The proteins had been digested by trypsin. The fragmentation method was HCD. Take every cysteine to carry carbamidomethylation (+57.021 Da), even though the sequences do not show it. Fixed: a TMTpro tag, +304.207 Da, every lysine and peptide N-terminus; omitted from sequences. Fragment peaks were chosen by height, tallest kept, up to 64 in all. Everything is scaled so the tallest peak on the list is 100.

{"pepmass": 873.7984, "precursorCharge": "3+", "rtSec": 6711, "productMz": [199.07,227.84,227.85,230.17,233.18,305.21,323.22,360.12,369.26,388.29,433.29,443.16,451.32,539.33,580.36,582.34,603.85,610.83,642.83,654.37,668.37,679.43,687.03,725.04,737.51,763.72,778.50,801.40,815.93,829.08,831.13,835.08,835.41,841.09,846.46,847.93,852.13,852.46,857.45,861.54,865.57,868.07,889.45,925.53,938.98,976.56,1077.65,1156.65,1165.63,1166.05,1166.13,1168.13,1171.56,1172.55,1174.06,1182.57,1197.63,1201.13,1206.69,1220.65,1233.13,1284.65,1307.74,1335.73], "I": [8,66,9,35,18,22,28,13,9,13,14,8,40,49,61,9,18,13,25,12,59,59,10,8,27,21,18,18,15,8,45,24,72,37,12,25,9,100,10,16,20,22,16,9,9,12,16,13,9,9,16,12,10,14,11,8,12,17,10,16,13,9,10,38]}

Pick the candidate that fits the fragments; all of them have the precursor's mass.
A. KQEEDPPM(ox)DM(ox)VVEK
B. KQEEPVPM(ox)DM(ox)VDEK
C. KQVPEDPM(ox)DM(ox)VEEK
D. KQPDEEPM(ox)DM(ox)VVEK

Option D. Tally of matched b and y ions: 14 for A, 6 for B, 6 for C and 18 for D.

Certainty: very strong, 99%
Ion assignments:
* 305.21 = whole tag
* 360.12 = internal PM(ox)D
* 369.26 = b1++
* 433.29 = b2++
* 451.32 = y1
* 539.33 = b4++
* 580.36 = y2
* 603.85 = b5++
* 610.83 = y8-CH4SO++
* 642.83 = y8++
* 668.37 = b6++
* 679.43 = y3
* 737.51 = b1
* 778.50 = y4
* 847.93 = b9++
* 852.46 = prec-CH4SO+++
* 861.54 = y5-CH4SO
* 865.57 = b2
* 925.53 = y5
* 976.56 = y6-CH4SO
* 1077.65 = b4
* 1206.69 = b5
* 1220.65 = y8-CH4SO
* 1284.65 = y8
* 1307.74 = a6
* 1335.73 = b6